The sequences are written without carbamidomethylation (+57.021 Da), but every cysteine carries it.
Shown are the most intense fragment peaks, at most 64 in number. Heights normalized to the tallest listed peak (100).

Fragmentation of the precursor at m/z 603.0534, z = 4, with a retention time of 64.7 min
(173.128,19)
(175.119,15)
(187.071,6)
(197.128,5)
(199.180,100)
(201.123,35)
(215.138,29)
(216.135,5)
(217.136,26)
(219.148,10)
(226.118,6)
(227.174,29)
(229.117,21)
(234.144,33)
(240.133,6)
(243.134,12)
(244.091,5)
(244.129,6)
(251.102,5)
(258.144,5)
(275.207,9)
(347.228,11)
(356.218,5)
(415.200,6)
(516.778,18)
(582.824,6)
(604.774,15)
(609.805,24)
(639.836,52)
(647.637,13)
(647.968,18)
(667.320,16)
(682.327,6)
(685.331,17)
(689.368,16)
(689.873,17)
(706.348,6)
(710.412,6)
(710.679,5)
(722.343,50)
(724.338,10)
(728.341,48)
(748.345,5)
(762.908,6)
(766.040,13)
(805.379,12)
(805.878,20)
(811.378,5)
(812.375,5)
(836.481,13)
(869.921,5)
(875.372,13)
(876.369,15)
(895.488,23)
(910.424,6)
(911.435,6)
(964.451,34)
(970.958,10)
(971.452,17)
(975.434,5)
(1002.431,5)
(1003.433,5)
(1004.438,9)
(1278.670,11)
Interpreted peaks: y2 +SK at 234.144, y3 +L at 347.228, y6 +YSL at 710.412, y8 +GQ at 895.488, y9²⁺ +H at 516.778, y11²⁺ +GE at 609.805, y12²⁺ +N[+0.9840] at 667.320, y13²⁺ +N at 724.338, y14²⁺ +Y at 805.878, y15²⁺ +K at 869.921, y17²⁺ +SD at 970.958, y17³⁺ at 647.637, y18³⁺ +L at 685.331, y19³⁺ +E at 728.341, y20³⁺ +I at 766.040, b2 +LI at 227.174, b3 +E at 356.218, b17²⁺ at 975.434, y2-H2O at 216.135, a2 at 199.180, internal LS-CO at 173.128, internal GE at 187.071, internal LS at 201.123, internal IE-CO at 215.138, internal IE at 243.134, internal DK at 244.129, internal YS at 251.102, y17³⁺ iso1 at 647.968, y17²⁺ iso1 at 971.452
Plausible peptides:
  LIELSDKYNN[+0.9840]GEHGQYSLLSK, 98%
Elemental formula: C106H165N27O37
Share of listed intensity explained: 56%
Source protein: Zinc finger protein 639 (ZNF639, Q9UID6)
Location: 344-364
Precursor neutral mass: 2408.184 Da

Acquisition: The sample was sourced from Homo sapiens. Sample conditions: method: label-free. The digesting enzyme was trypsin. The fragments were produced by HCD.